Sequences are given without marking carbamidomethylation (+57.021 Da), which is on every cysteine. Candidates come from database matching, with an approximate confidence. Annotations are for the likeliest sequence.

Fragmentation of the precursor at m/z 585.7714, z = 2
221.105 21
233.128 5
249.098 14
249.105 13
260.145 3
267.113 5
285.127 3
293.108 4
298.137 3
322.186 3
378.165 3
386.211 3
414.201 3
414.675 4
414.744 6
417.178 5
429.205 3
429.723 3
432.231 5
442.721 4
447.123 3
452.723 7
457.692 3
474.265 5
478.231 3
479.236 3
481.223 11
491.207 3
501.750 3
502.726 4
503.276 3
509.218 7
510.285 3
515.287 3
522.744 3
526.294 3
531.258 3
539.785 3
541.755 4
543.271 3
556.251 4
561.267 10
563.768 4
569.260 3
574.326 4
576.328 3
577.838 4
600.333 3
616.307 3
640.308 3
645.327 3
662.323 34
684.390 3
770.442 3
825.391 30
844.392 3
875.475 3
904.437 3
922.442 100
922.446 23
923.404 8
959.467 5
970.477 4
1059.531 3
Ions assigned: {"432.231": "y3 +WAR", "561.267": "y4 +E", "662.323": "y5 +T", "825.391": "y6 +Y", "922.442": "y7 +P", "249.098": "b2 +(-17.03)-QH", "509.218": "b4 +PY", "543.271": "y4-H2O", "904.437": "y7-H2O", "452.723": "y7-H2O²⁺", "491.207": "b4-H2O", "221.105": "a2", "481.223": "a4", "417.178": "int. TEW"}
First choice: (-17.03)-QHPYTEWAR, probability 0.99
PTMs: cyclisation to pyroglutamate on the N-terminus
Intensity explained: 55%
Backbone bonds with an ion: 5 of 8
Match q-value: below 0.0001
Protein's organism: Brucella abortus

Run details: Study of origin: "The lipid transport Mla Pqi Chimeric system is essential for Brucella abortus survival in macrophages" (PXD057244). Species of origin: Brucella abortus. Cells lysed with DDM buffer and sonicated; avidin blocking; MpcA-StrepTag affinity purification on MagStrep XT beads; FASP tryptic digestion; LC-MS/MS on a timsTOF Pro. Conditions of this sample: material: cell lysate; extract: Strep-tag affinity pull-down of MpcA (MagStrep XT beads). Digest: trypsin. Measurements were performed with timsTOF Pro as the instrument.